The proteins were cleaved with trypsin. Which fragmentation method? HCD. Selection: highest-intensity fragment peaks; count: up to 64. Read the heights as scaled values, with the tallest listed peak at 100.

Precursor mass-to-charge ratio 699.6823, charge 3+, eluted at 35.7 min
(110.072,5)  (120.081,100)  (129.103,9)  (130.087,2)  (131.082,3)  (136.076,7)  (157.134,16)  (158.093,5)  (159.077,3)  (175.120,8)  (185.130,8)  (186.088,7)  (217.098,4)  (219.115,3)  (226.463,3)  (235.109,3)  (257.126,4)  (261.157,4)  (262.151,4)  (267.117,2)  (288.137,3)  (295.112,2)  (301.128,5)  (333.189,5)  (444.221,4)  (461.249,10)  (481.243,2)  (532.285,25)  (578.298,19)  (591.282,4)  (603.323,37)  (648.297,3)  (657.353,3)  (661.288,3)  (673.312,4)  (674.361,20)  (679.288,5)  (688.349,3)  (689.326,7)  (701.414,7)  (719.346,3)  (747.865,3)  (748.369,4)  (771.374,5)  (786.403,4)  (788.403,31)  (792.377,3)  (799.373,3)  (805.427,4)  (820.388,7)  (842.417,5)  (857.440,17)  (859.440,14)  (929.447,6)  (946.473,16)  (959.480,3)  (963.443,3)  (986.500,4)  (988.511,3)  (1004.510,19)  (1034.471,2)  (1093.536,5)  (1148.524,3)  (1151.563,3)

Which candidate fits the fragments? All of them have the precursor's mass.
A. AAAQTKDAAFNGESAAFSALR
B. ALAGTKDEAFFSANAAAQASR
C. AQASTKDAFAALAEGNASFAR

B, namely ALAGTKDEAFFSANAAAQASR. Looking at matched b and y ions, we get 1 for A, 19 for B and 2 for C.

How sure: very strong, 99%
Peak identities: 120.08 -> imm(F), 131.08 -> int. GT-28, 157.13 -> a2, 158.09 -> y1-17, 159.08 -> int. GT, 175.12 -> y1, 185.13 -> b2, 186.09 -> int. AN, 217.10 -> int. FS-18, 219.12 -> int. AF, 235.11 -> int. FS, 257.13 -> int. ANA, 262.15 -> y2, 333.19 -> y3, 444.22 -> y4-17, 461.25 -> y4, 532.29 -> y5, 603.32 -> y6, 657.35 -> b7, 674.36 -> y7, 747.87 -> b15^2, 748.37 -> b15^2+i, 771.37 -> y8-17, 786.40 -> b8, 788.40 -> y8, 842.42 -> y16^2, 857.44 -> b9, 859.44 -> y9, 929.45 -> y10-17, 946.47 -> y10, 986.50 -> b10-18, 1004.51 -> b10, 1093.54 -> y11, 1151.56 -> b11
Another precursor seems to contribute: HYYNTLGGGANFVQPGYNK, charge 3, m/z 700.67; its peaks: 261.16 -> y2, 481.24 -> y4, 578.30 -> y5, 679.29 -> b5, 805.43 -> y7, 1034.47 -> b10